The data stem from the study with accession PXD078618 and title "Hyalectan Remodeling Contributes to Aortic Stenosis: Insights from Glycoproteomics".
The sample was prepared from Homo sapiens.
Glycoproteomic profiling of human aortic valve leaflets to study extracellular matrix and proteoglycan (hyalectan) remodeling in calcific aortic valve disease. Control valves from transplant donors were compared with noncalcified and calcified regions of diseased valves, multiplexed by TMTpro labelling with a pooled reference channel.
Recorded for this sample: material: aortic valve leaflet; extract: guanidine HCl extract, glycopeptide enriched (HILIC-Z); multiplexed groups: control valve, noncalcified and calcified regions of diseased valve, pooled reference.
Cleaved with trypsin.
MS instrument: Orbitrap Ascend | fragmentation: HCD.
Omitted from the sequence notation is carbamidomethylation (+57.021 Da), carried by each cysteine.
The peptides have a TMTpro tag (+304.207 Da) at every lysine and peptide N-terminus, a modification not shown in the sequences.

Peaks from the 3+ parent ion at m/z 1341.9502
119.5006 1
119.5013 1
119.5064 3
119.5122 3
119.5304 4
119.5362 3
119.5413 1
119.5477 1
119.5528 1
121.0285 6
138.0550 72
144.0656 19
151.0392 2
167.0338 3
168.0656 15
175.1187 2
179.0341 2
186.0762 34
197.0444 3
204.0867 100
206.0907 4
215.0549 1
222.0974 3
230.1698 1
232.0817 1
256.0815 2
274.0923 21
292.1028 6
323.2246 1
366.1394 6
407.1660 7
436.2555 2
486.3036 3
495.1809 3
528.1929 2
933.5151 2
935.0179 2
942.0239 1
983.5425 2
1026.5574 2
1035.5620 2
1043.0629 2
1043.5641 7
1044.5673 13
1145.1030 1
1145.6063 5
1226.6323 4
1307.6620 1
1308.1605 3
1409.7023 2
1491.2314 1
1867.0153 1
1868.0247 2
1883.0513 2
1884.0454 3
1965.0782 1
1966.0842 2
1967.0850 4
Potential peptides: no reliable match
Observed mass: 4022.829 Da